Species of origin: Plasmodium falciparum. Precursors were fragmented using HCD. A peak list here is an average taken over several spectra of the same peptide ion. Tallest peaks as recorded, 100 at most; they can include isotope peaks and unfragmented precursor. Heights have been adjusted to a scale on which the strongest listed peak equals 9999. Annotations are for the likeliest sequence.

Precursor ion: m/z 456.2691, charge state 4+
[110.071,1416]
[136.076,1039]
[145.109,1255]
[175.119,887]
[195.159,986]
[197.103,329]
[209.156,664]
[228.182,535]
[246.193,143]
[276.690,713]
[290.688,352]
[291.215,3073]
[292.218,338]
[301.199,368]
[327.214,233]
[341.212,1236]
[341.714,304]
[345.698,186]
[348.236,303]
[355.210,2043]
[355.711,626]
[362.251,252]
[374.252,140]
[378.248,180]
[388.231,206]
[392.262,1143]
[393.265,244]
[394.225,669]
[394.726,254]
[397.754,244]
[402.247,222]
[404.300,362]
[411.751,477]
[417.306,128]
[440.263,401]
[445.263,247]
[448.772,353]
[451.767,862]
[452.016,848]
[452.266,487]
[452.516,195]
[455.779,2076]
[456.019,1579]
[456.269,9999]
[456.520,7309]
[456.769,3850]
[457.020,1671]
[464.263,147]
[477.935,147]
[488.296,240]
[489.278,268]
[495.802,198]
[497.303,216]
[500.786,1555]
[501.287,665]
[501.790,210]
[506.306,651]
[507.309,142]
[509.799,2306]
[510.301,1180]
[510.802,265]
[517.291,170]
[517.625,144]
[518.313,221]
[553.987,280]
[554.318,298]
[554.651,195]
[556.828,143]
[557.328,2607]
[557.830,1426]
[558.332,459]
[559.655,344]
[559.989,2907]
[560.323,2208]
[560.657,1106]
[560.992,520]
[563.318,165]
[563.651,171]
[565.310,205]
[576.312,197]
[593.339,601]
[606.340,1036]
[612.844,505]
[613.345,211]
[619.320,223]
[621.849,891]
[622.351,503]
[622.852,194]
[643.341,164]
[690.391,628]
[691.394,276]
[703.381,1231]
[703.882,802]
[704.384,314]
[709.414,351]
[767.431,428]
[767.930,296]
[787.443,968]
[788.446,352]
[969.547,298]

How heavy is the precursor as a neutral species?
The calculation (m/z − 1.00728) × 4 returns 1821.047 Da.

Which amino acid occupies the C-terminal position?
Residue: lysine (K).

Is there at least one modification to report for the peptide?
Modified: yes (an iTRAQ 4-plex tag on the N-terminus, an iTRAQ 4-plex tag on K1 and an iTRAQ 4-plex tag on K12).

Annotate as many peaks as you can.
291.215 y1 +K(+144.10), 392.262 y2 +T, 506.306 y3 +N, 593.339 y4 +S, 690.391 y5 +P, 345.698 y5^2, 787.443 y6 +P, 394.225 y6^2, 500.786 y8^2 +GR, 557.328 y9^2 +L, 621.849 y10^2 +E, 703.381 y11^2 +Y, 417.306 b1 +(+144.10)-K(+144.10), 209.156 b1^2, 290.688 b2^2 +Y, 709.414 b3 +E, 355.210 b3^2, 411.751 b4^2 +L, 440.263 b5^2 +G, 518.313 b6^2 +R, 374.252 y2-H2O, 488.296 y3-H2O, 489.278 y3-NH3, 576.312 y4-NH3, 612.844 y10-H2O^2, 509.799 b6-NH3^2, 451.767 prec-H2O^4, 452.016 prec-NH3^4, 456.269 prec^4, 327.214 internal LGR, 136.076 immonium Y, 145.109 tag ion, 292.218 y1+i, 355.711 b3^2+i, 393.265 y2+i, 394.726 y6^2+i, 452.266 prec-NH3^4+i, 452.516 prec-NH3^4+2i, 456.520 prec^4+i, 456.769 prec^4+2i, 457.020 prec^4+3i, 501.287 y8^2+i, 501.790 y8^2+2i, 507.309 y3+i, 510.301 b6-NH3^2+i, 510.802 b6-NH3^2+2i, 557.830 y9^2+i, 558.332 y9^2+2i, 613.345 y10-H2O^2+i, 622.351 y10^2+i, 622.852 y10^2+2i, 691.394 y5+i, 703.882 y11^2+i, 704.384 y11^2+2i, 788.446 y6+i

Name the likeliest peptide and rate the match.
(+144.10)-K(+144.10)YELGRPPSNTK(+144.10) (99%)

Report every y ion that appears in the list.
y1, y2, y3, y4, y5, y6, y8, y9, y10 and y11.

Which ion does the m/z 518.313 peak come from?
m/z 518.313 is b6^2: the first 6 residues (KYELGR), charge 2+.